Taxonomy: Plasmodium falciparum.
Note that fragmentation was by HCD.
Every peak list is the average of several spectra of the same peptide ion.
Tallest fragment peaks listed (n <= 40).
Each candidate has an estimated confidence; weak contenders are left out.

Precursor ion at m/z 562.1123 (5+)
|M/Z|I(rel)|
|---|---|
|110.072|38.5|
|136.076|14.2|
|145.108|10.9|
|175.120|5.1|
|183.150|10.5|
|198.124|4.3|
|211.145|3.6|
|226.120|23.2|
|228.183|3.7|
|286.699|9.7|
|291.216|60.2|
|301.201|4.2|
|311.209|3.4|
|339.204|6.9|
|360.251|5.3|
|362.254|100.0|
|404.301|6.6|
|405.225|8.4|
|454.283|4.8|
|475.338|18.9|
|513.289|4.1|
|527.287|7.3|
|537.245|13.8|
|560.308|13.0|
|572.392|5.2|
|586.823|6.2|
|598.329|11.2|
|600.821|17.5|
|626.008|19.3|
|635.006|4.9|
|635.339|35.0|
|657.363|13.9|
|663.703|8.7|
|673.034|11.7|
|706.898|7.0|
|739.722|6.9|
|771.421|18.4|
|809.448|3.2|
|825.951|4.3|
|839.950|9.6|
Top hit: [iTRAQ4plex]-YNDK[iTRAQ4plex]PFFIVEHPQIMSPLAK[iTRAQ4plex] (confidence 0.99)
PTMs: an iTRAQ 4-plex tag on the N-terminus, an iTRAQ 4-plex tag on K4 and an iTRAQ 4-plex tag on K20
Calculated mass: 2805.5253 Da
Share of listed intensity explained: 80%
Peak labels: imm H = 110.072 | imm Y = 136.076 | whole tag = 145.108 | internal PL-CO = 183.150 | internal PQ-CO = 198.124 | internal PL = 211.145 | internal PQ = 226.120 | y4²⁺ = 286.699 | y1 = 291.216 | internal PQI = 339.204 | y2 = 362.254 | b4²⁺ = 405.225 | y3 = 475.338 | b6²⁺ = 527.287 | b3 = 537.245 | y4 = 572.392 | b7²⁺ = 600.821 | b13³⁺ = 635.339 | b8²⁺ = 657.363 | b14³⁺ = 673.034 | b9²⁺ = 706.898 | b10²⁺ = 771.421 | b4 = 809.448 | b11²⁺ = 839.950